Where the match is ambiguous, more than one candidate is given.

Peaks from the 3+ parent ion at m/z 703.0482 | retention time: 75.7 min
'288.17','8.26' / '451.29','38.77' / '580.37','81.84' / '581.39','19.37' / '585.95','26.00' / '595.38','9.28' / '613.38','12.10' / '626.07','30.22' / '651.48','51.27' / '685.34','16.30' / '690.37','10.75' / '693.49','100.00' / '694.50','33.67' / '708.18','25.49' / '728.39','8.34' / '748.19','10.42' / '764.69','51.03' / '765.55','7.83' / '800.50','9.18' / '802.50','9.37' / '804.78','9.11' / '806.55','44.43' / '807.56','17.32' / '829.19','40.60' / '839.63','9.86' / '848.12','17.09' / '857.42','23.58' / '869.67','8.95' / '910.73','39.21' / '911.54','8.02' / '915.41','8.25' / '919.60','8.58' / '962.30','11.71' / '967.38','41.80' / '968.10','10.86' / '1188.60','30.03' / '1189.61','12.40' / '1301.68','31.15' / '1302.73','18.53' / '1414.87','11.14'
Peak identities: y2 (288.17); y3 (451.29); y4 (580.37); y4 iso1 (581.39); b11-H2O^2 (585.95); b6-H2O (595.38); b6 (613.38); y10^2 (626.07); b12^2 (651.48); y11^2 (690.37); y5 (693.49); y5 iso1 (694.50); b13^2 (708.18); b7 (728.39); y12^2 (748.19); b14^2 (764.69); y13^2 (804.78); y6 (806.55); y6 iso1 (807.56); b15^2 (829.19); y14^2 (848.12); b8 (857.42); b16^2 (910.73); y7 (919.60); y16^2 (962.30); b17^2 (967.38); b11 (1188.60); b11 iso1 (1189.61); b12 (1301.68); b12 iso1 (1302.73); b13 (1414.87)
Likeliest peptide: LAEVSIDEPSFLILEYLR [99%]
Elemental formula: C98H155N21O30; Share of listed intensity explained: 91%; Backbone bonds with an ion: 13 of 17; Observed mass: 2106.123 Da; Residues whose order the peaks leave open: L1-A2, E3-V4, P9-F11

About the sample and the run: Experimental condition: run type: fraction series; organism: Methanosaeta and Candidatus Velamenicoccus archaeovorus (enrichment culture); material: cells; medium: methanogenic medium with limonene as carbon source; fraction: gel slice 10. The peptides come from proteins digested with trypsin. The fragmentation method was CID, and the measurements were made on LTQ Orbitrap Velos. The fragment scans are low resolution (about ±0.5 m/z).